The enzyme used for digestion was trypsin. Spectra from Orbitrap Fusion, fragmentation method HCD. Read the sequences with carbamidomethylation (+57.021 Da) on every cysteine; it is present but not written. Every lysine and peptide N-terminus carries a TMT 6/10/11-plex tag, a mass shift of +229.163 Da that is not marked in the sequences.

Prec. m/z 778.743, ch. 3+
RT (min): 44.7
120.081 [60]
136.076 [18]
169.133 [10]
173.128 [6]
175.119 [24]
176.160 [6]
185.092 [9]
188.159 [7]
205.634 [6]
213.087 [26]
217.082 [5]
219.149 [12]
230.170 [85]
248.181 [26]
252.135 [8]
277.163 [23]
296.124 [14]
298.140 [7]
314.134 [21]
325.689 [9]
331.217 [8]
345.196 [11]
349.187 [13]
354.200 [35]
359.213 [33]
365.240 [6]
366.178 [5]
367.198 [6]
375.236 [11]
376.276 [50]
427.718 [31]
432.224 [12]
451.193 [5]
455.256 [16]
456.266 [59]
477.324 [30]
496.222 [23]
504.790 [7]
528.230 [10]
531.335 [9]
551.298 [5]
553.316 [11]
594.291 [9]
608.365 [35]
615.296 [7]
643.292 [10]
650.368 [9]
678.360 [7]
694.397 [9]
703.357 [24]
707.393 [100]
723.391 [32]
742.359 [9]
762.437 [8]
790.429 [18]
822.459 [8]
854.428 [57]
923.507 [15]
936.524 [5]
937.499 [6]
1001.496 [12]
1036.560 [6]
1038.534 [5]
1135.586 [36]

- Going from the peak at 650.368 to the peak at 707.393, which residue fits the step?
  The gap amounts to 57.025; the matching residue is glycine (G) at residue mass 57.021.

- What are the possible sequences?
  EPPPGM(ox)FVVPDTVDMTK
Reliability: high, 99%

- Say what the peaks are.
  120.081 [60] [immonium F]
136.076 [18] [n/a]
169.133 [10] [n/a]
173.128 [6] [n/a]
175.119 [24] [n/a]
176.160 [6] [n/a]
185.092 [9] [int PD-CO]
188.159 [7] [n/a]
205.634 [6] [n/a]
213.087 [26] [int PD]
217.082 [5] [int DT]
219.149 [12] [n/a]
230.170 [85] [whole tag]
248.181 [26] [n/a]
252.135 [8] [int PPG]
277.163 [23] [n/a]
296.124 [14] [int PDT-H2O]
298.140 [7] [n/a]
314.134 [21] [int PDT]
325.689 [9] [n/a]
331.217 [8] [a1]
345.196 [11] [n/a]
349.187 [13] [int PPPG]
354.200 [35] [n/a]
359.213 [33] [b1]
365.240 [6] [n/a]
366.178 [5] [n/a]
367.198 [6] [n/a]
375.236 [11] [n/a]
376.276 [50] [y1]
427.718 [31] [n/a]
432.224 [12] [n/a]
451.193 [5] [n/a]
455.256 [16] [n/a]
456.266 [59] [b2]
477.324 [30] [y2]
496.222 [23] [int PPPGM(ox)]
504.790 [7] [n/a]
528.230 [10] [int PDTVD]
531.335 [9] [n/a]
551.298 [5] [n/a]
553.316 [11] [b3]
594.291 [9] [n/a]
608.365 [35] [y3]
615.296 [7] [n/a]
643.292 [10] [int PPPGM(ox)F]
650.368 [9] [b4]
678.360 [7] [n/a]
694.397 [9] [n/a]
703.357 [24] [n/a]
707.393 [100] [b5]
723.391 [32] [y4]
742.359 [9] [n/a]
762.437 [8] [n/a]
790.429 [18] [b6-CH4SO]
822.459 [8] [y5]
854.428 [57] [b6]
923.507 [15] [y6]
936.524 [5] [n/a]
937.499 [6] [b7-CH4SO]
1001.496 [12] [b7]
1036.560 [6] [b8-CH4SO]
1038.534 [5] [y7]
1135.586 [36] [y8]